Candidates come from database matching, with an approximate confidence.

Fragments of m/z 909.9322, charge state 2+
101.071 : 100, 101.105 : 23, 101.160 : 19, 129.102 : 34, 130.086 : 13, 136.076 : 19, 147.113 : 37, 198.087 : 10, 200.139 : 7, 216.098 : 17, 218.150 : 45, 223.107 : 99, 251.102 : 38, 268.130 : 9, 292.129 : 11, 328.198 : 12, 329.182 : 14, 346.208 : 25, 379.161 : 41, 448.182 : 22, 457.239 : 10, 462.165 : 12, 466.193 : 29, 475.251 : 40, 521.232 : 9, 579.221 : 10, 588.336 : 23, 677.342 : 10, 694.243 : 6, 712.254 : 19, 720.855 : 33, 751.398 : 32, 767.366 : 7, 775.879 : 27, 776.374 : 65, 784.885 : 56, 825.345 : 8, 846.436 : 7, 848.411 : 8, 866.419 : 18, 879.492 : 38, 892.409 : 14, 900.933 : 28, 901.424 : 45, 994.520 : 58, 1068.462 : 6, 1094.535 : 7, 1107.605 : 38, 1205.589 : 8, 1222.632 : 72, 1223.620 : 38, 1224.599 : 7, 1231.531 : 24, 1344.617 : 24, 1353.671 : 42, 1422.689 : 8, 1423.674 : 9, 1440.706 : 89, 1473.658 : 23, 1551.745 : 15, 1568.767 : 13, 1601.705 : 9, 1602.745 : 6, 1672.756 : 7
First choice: SYQSMDIDKYIEQAK, probability 99%
Mass error: -0.4 ppm; Share of listed intensity explained: 90%; Backbone bonds with an ion: 14 of 14; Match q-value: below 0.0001; Precursor neutral mass: 1817.850 Da; Stretches of unproven order: none
Ion assignments: y1 at 147.113, y2 at 218.150, y3 at 346.208, y4 at 475.251, y5 at 588.336, y6 at 751.398, y7 at 879.492, y8 at 994.520, y9 at 1107.605, y10 at 1222.632, y11 at 1353.671, y11²⁺ at 677.342, y12 at 1440.706, y12²⁺ at 720.855, y13 at 1568.767, y13²⁺ at 784.885, y14²⁺ at 866.419, b2 at 251.102, b3 at 379.161, b4 at 466.193, b6 at 712.254, b7 at 825.345, b9 at 1068.462, b10 at 1231.531, b11 at 1344.617, b12 at 1473.658, b13 at 1601.705, b14 at 1672.756, y1-H2O at 129.102, y1-NH3 at 130.086, y2-H2O at 200.139, y3-H2O at 328.198, y3-NH3 at 329.182, y4-H2O at 457.239, y12-H2O at 1422.689, y12-NH3 at 1423.674, y13-NH3 at 1551.745, y13-H2O²⁺ at 775.879, y13-NH3²⁺ at 776.374, b4-H2O at 448.182, b5-H2O at 579.221, b6-H2O at 694.243, a2 at 223.107, p-H2O²⁺ at 900.933, p-NH3²⁺ at 901.424, QS-H2O internal at 198.087, QS internal at 216.098, YQ internal at 292.129, QSMD internal at 462.165, Imm-Q at 101.071, Imm-Y at 136.076

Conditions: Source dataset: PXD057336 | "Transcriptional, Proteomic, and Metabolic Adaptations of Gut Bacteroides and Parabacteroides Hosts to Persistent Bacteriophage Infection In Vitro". For digestion, trypsin was used. Spectra were acquired by HCD fragmentation; the instrument was Orbitrap Exploris 480.